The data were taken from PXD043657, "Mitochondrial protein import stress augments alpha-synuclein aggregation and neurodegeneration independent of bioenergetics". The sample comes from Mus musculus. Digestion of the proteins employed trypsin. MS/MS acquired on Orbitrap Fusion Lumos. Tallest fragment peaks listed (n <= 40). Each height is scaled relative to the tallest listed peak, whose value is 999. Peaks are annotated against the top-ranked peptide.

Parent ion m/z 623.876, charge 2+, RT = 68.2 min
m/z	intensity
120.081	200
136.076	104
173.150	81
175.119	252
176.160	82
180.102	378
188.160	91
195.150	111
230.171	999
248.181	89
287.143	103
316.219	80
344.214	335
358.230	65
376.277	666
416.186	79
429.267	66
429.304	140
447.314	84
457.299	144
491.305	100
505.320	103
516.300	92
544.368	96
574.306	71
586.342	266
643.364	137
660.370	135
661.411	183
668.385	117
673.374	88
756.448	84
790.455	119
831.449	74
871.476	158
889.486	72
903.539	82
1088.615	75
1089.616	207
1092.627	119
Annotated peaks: [(230.17, "whole tag"), (316.22, "a1"), (344.21, "b1"), (376.28, "y1"), (429.30, "a2"), (457.30, "b2"), (491.31, "y2"), (586.34, "b3"), (643.36, "b4"), (661.41, "y4"), (756.45, "b5"), (790.46, "y5"), (871.48, "b6"), (903.54, "y6")]
Ranking:
  (tmt)-NIEGIDK(tmt) (99%)
Modified residues: a TMT 6/10/11-plex tag on the N-terminus and a TMT 6/10/11-plex tag on K7
Chemical formula: C49[13C]8H97N11[15N]2O17
Theoretical neutral mass: 1245.7334 Da
Cleavages seen: 6 of 6
Order taken from the database: none